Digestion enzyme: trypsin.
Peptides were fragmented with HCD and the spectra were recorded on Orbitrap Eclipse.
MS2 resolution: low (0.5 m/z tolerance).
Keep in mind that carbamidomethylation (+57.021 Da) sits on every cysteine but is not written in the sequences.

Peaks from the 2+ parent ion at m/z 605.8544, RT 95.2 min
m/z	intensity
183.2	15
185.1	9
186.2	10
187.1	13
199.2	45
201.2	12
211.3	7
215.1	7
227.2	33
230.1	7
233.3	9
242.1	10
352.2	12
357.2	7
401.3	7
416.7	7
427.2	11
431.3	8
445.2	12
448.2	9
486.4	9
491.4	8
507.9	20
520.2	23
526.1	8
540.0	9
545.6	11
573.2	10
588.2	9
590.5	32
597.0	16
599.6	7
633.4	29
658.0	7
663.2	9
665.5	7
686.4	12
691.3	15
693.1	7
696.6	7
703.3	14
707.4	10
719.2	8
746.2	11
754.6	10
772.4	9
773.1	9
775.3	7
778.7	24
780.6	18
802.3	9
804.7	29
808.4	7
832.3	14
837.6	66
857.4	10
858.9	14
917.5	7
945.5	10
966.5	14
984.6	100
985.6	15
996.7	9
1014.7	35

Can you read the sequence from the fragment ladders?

The precursor at m/z 605.8544, charge 2+, has a neutral mass of 1209.694 Da.

y-ion ladder, read starting at the C-terminus, from H2O plus a proton (19.018):
y? 520.2: +501.2 = a gap, not read here
y? 633.4: +113.2 = L/I
y? 780.6: +147.2 = F
y? 837.6: +57.0 = G
y? 984.6: +147.0 = F
Gap from the last y ion to MH+: 226.1 = a gap that fits E + P, or L/I + L/I (order open)

b series, N-terminal residue first, counted from a proton (1.007):
b2 227.2: +226.2 = a gap that fits E + P, or L/I + L/I (order open)
b4 431.3: +204.1 = a gap that fits F + G, or G + M(+15.99) (order open)
b6 691.3: +260.0 = a gap that fits E + M, or F + L/I, or L/I + M(+15.99), or P + Y (order open)
The whole peptide (MH+ - H2O) lies 501.4 above the last b ion, matching a gap, not read here

Together the steps give [gap 226.2]FGFL[gap 501.2], with each open stretch written as its mass. L = Leu or Ile.

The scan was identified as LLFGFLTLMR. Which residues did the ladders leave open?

226.2: LL, 226.168 by calculation
501.2: TLMR, 501.273 by calculation
Its calculated mass is 1209.694 Da, and the precursor gives 1209.694.

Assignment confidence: 0.99
Identified fragments: 984.6 is y8; 837.6 is y7; 199.2 is a2; 227.2 is b2; 633.4 is y5; 520.2 is y4; 780.6 is y6; 597.0 is parent-18^2+; 691.3 is b6; 985.6 is y8 isotope; 966.5 is y8-18; 431.3 is b4; 401.3 is y3-18; 357.2 is b3-17